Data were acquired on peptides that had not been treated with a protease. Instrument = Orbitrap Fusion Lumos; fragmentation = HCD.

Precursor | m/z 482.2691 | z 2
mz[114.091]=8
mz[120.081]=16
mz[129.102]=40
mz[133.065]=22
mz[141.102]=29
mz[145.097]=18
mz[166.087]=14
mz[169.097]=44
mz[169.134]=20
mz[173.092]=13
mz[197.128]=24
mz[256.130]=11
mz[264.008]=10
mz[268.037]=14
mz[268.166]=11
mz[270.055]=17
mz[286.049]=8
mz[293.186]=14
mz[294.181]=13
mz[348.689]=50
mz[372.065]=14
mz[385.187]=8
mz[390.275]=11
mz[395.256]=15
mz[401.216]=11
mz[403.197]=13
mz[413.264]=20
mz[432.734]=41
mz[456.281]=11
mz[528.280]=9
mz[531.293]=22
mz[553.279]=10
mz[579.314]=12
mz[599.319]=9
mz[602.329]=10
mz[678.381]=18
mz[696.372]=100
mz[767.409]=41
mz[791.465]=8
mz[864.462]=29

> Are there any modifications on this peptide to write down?
No, none.

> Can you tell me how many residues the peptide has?
Peptide length = 9 residues.

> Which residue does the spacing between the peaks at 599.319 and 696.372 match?
That is a gap of 97.053, so it matches proline (P) (residue mass 97.053).

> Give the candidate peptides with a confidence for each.
VPAPASFKF (0.99)

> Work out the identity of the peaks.
y_1 = 166.09, y_2 = 294.18, y_4 = 528.28, y_5 = 599.32, y_6 = 696.37, y_6++ = 348.69, y_7 = 767.41, y_8 = 864.46, y_8++ = 432.73, b_2 = 197.13, b_3 = 268.17, y_4-NH3++ = 256.13, a_2 = 169.13, int. PA-CO = 141.10, int. PA = 169.10, int. PASF = 403.20, int. PASFK = 531.29, Imm-F = 120.08

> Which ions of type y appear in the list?
y1, y2, y4, y5, y6, y7 and y8.

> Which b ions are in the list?
b2 and b3.

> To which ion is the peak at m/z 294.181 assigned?
It is y_2 at m/z 294.181: the last 2 residues (KF), charge 1+.

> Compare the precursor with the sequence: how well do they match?
+1.1 ppm, based on a calculated m/z of 482.2686.